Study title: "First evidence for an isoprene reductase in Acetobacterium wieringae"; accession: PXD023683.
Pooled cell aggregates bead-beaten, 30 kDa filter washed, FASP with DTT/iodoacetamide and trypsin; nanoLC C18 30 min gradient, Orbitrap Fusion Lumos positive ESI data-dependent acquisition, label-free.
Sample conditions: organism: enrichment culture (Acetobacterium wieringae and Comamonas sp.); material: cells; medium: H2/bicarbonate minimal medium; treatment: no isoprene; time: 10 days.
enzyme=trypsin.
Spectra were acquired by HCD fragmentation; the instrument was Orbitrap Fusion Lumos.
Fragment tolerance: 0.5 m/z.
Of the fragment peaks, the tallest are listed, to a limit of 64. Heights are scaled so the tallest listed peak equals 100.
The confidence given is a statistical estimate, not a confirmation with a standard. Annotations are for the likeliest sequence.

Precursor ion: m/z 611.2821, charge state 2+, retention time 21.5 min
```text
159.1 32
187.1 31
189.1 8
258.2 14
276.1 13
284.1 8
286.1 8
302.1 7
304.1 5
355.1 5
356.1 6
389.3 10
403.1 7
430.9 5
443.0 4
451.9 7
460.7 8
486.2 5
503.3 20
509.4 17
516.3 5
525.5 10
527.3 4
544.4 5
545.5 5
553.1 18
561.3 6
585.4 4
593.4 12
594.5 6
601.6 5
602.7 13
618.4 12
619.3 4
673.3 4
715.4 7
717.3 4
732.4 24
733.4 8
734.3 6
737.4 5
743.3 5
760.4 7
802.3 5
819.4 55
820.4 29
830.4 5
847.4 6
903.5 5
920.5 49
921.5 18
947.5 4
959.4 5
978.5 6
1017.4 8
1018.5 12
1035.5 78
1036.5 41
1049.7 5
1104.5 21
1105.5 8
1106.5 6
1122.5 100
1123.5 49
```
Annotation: [(276.1, "y(2) +EK"), (389.3, "y(3) +I"), (503.3, "y(4) +N"), (618.4, "y(5) +D"), (732.4, "y(6) +N"), (819.4, "y(7) +S"), (920.5, "y(8) +T"), (460.7, "y(8)^2"), (1035.5, "y(9) +D"), (1122.5, "y(10) +S"), (187.1, "b(2) +VS"), (302.1, "b(3) +D"), (403.1, "b(4) +T"), (258.2, "y(2)-H2O"), (486.2, "y(4)-NH3"), (715.4, "y(6)-NH3"), (802.3, "y(7)-NH3"), (903.5, "y(8)-NH3"), (1017.4, "y(9)-H2O"), (1018.5, "y(9)-NH3"), (509.4, "y(9)-H2O^2"), (1104.5, "y(10)-H2O"), (284.1, "b(3)-H2O"), (159.1, "a(2)"), (619.3, "y(5) isotope"), (733.4, "y(6) isotope"), (820.4, "y(7) isotope"), (921.5, "y(8) isotope"), (1036.5, "y(9) isotope"), (1123.5, "y(10) isotope")]
Rank 1: VSDTSNDNIEK [firm, 99%]
Chemical formula: C48H80N14O23
Error: -2.0 ppm
Cleavages seen: 9 of 10
Measured neutral mass: 1220.550 Da
Residues whose order the peaks leave open: E10-K11